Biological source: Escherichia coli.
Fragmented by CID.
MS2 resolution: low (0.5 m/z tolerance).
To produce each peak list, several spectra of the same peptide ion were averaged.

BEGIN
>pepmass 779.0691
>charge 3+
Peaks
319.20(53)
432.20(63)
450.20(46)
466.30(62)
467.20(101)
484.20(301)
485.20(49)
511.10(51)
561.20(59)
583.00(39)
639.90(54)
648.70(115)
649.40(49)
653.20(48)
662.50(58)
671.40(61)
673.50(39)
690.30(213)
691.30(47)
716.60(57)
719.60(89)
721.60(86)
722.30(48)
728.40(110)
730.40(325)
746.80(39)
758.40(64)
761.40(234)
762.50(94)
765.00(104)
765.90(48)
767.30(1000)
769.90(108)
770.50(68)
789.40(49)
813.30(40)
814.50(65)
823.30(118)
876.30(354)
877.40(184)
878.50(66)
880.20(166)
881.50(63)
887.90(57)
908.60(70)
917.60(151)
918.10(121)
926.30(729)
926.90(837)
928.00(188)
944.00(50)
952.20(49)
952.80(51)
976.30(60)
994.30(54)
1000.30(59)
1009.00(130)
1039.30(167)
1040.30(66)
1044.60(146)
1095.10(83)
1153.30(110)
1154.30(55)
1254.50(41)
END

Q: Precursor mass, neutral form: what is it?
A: Applying (m/z − 1.00728) × 3 yields 2334.185 Da.

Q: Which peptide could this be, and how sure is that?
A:
1. KNQIPWINSTNYSVEEIATK [very high]

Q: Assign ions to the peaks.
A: 319.20 = y3, 432.20 = y4, 467.20 = b4-NH3, 484.20 = b4, 485.20 = b4+i, 561.20 = y5, 648.70 = b11^2, 671.40 = y12^2, 690.30 = y6, 691.30 = y6+i, 719.60 = y13-H2O^2 or y13-NH3^2, 721.60 = b12-H2O^2 or b12-NH3^2, 728.40 = y13^2, 730.40 = b12^2, 765.00 = b13-H2O^2, 767.30 = b6, 789.40 = y7, 823.30 = b14^2, 876.30 = y8, 877.40 = y8+i, 880.20 = b7, 887.90 = b15^2, 917.60 = y16-H2O^2, 926.90 = y16^2, 976.30 = b8-H2O, 994.30 = b8, 1009.00 = b17^2, 1039.30 = y9, 1040.30 = y9+i, 1044.60 = b18^2, 1095.10 = b19^2 or y19-H2O^2, 1153.30 = y10, 1154.30 = y10+i, 1254.50 = y11

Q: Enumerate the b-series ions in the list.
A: b4, b6, b7, b8, b11, b12, b14, b15, b17 and b18.